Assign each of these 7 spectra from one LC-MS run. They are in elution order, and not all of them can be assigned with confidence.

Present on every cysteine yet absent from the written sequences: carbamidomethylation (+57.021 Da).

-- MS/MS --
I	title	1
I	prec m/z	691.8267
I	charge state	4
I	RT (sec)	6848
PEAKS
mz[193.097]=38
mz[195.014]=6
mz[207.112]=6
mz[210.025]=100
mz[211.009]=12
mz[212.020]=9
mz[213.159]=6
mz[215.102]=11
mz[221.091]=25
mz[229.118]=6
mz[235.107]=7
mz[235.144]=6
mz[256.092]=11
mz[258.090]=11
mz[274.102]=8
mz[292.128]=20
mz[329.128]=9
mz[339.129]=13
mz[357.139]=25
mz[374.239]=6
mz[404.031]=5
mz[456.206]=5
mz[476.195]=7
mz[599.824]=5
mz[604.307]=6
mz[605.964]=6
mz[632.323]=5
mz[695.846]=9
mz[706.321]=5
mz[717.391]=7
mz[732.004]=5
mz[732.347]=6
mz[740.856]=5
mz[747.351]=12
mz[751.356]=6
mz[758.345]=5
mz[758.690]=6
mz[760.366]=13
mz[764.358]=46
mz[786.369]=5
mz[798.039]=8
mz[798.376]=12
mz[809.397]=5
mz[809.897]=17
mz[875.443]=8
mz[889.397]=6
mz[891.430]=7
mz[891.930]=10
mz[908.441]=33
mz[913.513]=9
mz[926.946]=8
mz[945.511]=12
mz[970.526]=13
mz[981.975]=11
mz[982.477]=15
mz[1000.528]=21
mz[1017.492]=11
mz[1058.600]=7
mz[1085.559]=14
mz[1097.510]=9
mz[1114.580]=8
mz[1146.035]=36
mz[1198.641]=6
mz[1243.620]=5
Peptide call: VN[+0.9840]GTTPCAFPTHYEEALKDEEKAGV (good, 95%)
Bonds covered: 13 of 24
Residues the ladder does not order: V1-N2, G3-T4, P10-T11, Y13-L17, K22-V25
Fragment annotation:
m/z 764.36: y20 3+
m/z 1146.04: y20 2+
m/z 908.44: y16 2+
m/z 982.48: y17 2+ iso1
m/z 970.53: y9-H2O
m/z 798.38: y21 3+ iso1
m/z 747.35: y7
m/z 981.98: y17 2+
m/z 1017.49: y18 2+
m/z 215.10: b2
m/z 256.09: internal-N[+0.9840]GT-H2O
m/z 329.13: internal-PCA
m/z 1097.51: y19 2+
m/z 875.44: y8
m/z 798.04: y21 3+
m/z 274.10: internal-N[+0.9840]GT
m/z 476.20: internal-PCAF
m/z 374.24: y4
m/z 732.35: y13-NH3 2+
m/z 605.96: y16 3+
m/z 456.21: b5-H2O
m/z 809.40: y14 2+
m/z 740.86: y13 2+
m/z 632.32: y6
m/z 732.00: y19 3+

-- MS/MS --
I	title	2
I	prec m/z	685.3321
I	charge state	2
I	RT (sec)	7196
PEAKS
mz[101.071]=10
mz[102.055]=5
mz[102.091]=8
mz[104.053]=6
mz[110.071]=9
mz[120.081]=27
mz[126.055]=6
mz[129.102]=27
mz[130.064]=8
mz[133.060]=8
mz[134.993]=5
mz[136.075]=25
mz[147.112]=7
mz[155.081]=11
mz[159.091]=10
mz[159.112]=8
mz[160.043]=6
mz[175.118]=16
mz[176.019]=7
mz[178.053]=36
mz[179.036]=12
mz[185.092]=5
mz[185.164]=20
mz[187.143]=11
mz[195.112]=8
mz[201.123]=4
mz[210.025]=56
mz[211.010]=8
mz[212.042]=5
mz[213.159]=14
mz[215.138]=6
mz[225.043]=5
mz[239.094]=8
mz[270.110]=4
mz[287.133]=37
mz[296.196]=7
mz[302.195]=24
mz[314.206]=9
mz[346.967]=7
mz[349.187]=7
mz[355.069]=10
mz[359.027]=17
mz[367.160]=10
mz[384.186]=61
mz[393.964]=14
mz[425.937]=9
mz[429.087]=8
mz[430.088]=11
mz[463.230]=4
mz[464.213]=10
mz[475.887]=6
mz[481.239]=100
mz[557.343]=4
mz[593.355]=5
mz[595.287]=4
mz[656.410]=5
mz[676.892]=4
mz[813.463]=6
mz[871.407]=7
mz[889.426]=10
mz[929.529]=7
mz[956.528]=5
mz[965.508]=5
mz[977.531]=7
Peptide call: VLTMSGWNPPPGN (firm, 99%)
Bonds covered: 7 of 12
Residues the ladder does not order: V1-L2, M4-W7, P11-G12
Fragment annotation:
m/z 481.24: y5
m/z 384.19: y4
m/z 287.13: y3
m/z 185.16: a2
m/z 213.16: b2
m/z 464.21: y5-NH3
m/z 889.43: b8
m/z 159.09: W immonium
m/z 367.16: y4-NH3
m/z 314.21: b3
m/z 133.06: y1
m/z 349.19: internal-PPPG
m/z 871.41: b8-H2O
m/z 296.20: b3-H2O
m/z 104.05: M immonium
m/z 270.11: y3-NH3
m/z 595.29: y6

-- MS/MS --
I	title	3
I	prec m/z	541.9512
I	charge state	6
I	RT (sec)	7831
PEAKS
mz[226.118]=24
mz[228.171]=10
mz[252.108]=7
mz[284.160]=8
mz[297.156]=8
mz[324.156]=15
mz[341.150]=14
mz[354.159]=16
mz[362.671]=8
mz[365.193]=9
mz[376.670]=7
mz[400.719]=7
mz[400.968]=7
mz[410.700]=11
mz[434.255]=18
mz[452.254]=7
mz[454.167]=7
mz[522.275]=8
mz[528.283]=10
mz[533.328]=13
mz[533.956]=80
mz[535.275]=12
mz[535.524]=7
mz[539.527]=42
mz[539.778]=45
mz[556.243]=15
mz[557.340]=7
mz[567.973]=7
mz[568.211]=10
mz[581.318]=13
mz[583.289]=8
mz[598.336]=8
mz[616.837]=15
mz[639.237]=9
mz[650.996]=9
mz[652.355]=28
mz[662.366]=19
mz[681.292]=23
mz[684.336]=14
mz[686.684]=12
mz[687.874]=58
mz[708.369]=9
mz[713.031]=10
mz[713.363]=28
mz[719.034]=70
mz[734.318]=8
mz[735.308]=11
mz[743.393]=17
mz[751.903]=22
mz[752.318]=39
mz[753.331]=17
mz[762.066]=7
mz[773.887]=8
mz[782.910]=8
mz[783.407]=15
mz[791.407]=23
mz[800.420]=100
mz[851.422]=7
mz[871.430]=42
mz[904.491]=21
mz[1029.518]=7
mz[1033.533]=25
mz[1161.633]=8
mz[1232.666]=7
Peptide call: INHSN[+0.9840]NAIVKPPEMTPQAAAKELEEVMKR (tentative, 45%) or INHSNN[+0.9840]AIVKPPEMTPQAAAKELEEVMKR (tentative, 45%) or IN[+0.9840]HSNNAIVKPPEMTPQAAAKELEEVMKR (speculative, 5%)
Fragment annotation (top candidate):
m/z 533.96: y14 3+
m/z 719.03: y19 3+
m/z 687.87: y12 2+
m/z 652.36: y11 2+
m/z 1033.53: y8
m/z 226.12: internal-PQ
m/z 681.29: b6
m/z 791.41: y6
m/z 751.90: y13 2+
m/z 904.49: y7
m/z 662.37: y5
m/z 434.26: y3
m/z 743.39: y13-NH3 2+
m/z 616.84: y10 2+
m/z 324.16: internal-PPE
m/z 556.24: internal-PPEMT
m/z 341.15: b6 2+
m/z 533.33: y4
m/z 581.32: y9 2+
m/z 686.68: y18 3+
m/z 735.31: b7-NH3
m/z 228.17: internal-VK
m/z 708.37: b13 2+
m/z 365.19: b3
m/z 1161.63: y9
m/z 297.16: internal-PQA
m/z 773.89: b14 2+
m/z 734.32: b7-H2O
m/z 376.67: b7 2+
m/z 1029.52: y18 2+
m/z 1232.67: y10
m/z 252.11: internal-NH
m/z 454.17: internal-NHSN[+0.9840]

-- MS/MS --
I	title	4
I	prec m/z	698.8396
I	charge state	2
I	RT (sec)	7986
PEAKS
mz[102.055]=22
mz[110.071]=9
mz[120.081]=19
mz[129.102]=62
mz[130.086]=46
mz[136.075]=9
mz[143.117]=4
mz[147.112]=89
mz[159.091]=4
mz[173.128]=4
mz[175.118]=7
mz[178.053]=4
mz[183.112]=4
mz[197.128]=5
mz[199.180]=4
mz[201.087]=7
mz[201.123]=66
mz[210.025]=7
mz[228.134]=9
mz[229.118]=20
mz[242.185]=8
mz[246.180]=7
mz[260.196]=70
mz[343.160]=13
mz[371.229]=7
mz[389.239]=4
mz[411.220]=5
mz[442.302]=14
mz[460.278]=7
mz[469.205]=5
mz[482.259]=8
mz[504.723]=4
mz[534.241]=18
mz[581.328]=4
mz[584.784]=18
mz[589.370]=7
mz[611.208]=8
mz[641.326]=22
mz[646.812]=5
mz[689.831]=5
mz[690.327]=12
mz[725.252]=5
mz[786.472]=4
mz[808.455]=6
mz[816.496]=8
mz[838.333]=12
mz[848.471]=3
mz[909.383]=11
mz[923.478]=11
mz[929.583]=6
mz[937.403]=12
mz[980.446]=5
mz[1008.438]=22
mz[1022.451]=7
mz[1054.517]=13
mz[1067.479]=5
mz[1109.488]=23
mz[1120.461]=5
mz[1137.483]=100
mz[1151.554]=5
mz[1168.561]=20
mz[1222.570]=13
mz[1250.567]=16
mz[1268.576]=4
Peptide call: VEMNENVLGELK, carrying a sodium ion in place of a proton (+21.982 Da) at an undetermined site (tentative, 55%) or VENMENVLGELK and a sodium ion in place of a proton (+21.982 Da), position not fixed by the fragments (speculative, 35%)
Fragment annotation (top candidate):
m/z 1137.48: b10
m/z 147.11: y1
m/z 260.20: y2
m/z 201.12: a2
m/z 129.10: y1-H2O
m/z 130.09: y1-NH3
m/z 1109.49: a10
m/z 1008.44: b9
m/z 102.06: E immonium
m/z 229.12: b2
m/z 1168.56: y10
m/z 584.78: y10 2+
m/z 1250.57: b11
m/z 1222.57: a11
m/z 690.33: prec-NH3 2+
m/z 838.33: b7
m/z 923.48: y8
m/z 242.19: y2-H2O
m/z 371.23: y3-H2O
m/z 1120.46: b10-NH3
m/z 980.45: a9
m/z 689.83: prec-H2O 2+
m/z 389.24: y3

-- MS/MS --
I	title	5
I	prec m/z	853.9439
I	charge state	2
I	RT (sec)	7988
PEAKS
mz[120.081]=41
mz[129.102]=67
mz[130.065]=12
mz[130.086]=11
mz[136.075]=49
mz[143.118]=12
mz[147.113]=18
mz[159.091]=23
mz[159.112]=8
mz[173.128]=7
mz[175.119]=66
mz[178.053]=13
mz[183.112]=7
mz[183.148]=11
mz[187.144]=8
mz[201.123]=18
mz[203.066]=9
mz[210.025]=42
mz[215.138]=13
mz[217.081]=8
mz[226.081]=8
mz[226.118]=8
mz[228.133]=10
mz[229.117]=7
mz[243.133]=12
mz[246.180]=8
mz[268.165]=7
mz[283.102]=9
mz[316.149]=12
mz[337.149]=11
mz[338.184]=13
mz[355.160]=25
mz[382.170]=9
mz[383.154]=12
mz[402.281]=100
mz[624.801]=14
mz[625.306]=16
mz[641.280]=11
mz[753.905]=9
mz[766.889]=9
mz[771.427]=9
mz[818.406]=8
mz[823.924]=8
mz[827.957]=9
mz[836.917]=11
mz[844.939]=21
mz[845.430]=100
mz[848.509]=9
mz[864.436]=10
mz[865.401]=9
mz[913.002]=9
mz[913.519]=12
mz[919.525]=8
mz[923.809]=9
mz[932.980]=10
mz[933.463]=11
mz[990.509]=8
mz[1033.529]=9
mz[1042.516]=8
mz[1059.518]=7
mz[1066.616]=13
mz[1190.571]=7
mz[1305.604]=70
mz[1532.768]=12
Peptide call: CLN[-17.0265]NRFAAFIDKVR (speculative, 20%) or CLNN[-17.0265]RFAAFIDKVR (speculative, 20%) or something unlisted (tentative, 60%)
Fragment annotation (top candidate):
m/z 402.28: y3
m/z 845.43: prec-NH3 2+
m/z 1305.60: b11
m/z 175.12: y1
m/z 120.08: F immonium
m/z 844.94: prec-H2O 2+
m/z 201.12: internal-ID-CO
m/z 1066.62: y9
m/z 1532.77: b13
m/z 641.28: b5
m/z 848.51: y7
m/z 766.89: b13 2+
m/z 919.53: y8
m/z 1190.57: b10
m/z 229.12: internal-ID

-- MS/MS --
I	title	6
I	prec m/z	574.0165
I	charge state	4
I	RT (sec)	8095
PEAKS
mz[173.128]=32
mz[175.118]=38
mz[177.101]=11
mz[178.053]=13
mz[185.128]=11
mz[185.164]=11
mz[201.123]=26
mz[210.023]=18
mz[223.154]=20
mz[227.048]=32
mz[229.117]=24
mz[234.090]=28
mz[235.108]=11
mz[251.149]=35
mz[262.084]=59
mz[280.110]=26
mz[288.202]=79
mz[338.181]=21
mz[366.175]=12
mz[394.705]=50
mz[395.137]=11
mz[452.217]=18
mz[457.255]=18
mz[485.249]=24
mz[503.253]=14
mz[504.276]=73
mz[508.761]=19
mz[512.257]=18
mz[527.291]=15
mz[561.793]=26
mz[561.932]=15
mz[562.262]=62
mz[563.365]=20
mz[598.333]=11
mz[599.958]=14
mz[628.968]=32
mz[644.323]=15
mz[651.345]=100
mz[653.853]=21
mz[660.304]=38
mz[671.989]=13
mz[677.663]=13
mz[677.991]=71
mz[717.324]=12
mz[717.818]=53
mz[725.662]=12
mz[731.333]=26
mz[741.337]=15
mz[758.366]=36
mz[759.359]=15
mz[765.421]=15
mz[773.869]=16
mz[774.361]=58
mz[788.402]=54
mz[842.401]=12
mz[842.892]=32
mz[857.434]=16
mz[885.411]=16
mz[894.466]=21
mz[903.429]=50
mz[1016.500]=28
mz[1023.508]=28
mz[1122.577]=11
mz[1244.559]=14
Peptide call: TCFSLHLDGN[+0.9840]MLDHFSELR (good, 95%)
Bonds covered: 15 of 18
Residues the ladder does not order: G9-M11, S16-E17
Fragment annotation:
m/z 651.35: y5
m/z 288.20: y2
m/z 504.28: y4
m/z 677.99: y17 3+
m/z 562.26: y14 3+
m/z 262.08: b2
m/z 774.36: y13 2+
m/z 788.40: y6
m/z 717.82: y12 2+
m/z 903.43: y7
m/z 394.71: y6 2+
m/z 660.30: y11 2+
m/z 175.12: y1
m/z 251.15: internal-LH
m/z 628.97: y16 3+
m/z 842.89: y14 2+
m/z 173.13: internal-SL-CO
m/z 234.09: a2
m/z 201.12: internal-SL
m/z 731.33: y18 3+
m/z 485.25: internal-FSLH
m/z 229.12: internal-LD
m/z 338.18: internal-SLH
m/z 223.15: internal-LH-CO
m/z 508.76: y8 2+
m/z 452.22: y7 2+
m/z 885.41: y7-H2O
m/z 1244.56: y10-H2O
m/z 599.96: y15 3+
m/z 366.18: internal-HLD
m/z 235.11: internal-FS
m/z 395.14: internal-CFS

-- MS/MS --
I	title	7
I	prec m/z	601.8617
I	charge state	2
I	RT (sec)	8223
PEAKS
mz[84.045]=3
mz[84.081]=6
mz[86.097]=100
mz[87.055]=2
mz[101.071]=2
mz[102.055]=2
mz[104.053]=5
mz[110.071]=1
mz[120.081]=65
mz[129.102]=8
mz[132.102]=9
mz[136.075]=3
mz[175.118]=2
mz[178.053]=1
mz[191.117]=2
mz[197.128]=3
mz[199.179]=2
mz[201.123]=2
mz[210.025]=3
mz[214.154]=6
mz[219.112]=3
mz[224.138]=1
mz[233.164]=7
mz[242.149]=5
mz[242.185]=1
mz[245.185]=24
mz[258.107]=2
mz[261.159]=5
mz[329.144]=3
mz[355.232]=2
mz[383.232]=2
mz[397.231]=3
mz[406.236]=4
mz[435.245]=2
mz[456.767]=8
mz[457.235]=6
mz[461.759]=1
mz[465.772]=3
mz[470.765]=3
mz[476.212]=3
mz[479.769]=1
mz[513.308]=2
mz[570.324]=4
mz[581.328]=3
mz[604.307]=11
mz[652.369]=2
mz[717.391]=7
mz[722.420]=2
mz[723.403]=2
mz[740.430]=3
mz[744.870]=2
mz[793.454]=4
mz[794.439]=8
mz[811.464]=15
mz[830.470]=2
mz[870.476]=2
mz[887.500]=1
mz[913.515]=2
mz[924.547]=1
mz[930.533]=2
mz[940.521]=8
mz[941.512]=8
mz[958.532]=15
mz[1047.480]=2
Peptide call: QLLKDAAAFLL (firm, 99%)
Bonds covered: 6 of 10
Residues the ladder does not order: Q1-L2, K4-A7
Fragment annotation:
m/z 86.10: L/I immonium
m/z 120.08: F immonium
m/z 245.19: y2
m/z 811.46: b8
m/z 958.53: b9
m/z 132.10: y1
m/z 940.52: b9-H2O
m/z 941.51: b9-NH3
m/z 794.44: b8-NH3
m/z 233.16: internal-FL-CO
m/z 214.15: a2
m/z 84.08: K-NH3 immonium
m/z 261.16: internal-FL
m/z 242.15: b2
m/z 793.45: b8-H2O
m/z 406.24: b8 2+
m/z 470.77: b9-H2O 2+
m/z 329.14: internal-DAAA
m/z 397.23: b8-H2O 2+
m/z 219.11: internal-AF
m/z 84.05: Q-NH3 immonium
m/z 581.33: b5-NH3
m/z 740.43: b7
m/z 355.23: b3
m/z 723.40: b7-NH3
m/z 652.37: b6-NH3
m/z 830.47: y8-H2O
m/z 258.11: internal-DAA
m/z 101.07: a1
m/z 191.12: internal-AF-CO
m/z 930.53: a9
m/z 722.42: b7-H2O
m/z 224.14: b2-H2O
m/z 479.77: b9 2+
m/z 242.19: internal-LK

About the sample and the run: Species listed for the study: Homo sapiens and Mus musculus. Proteins were subjected to digestion with trypsin. The mass spectrometer was Q Exactive.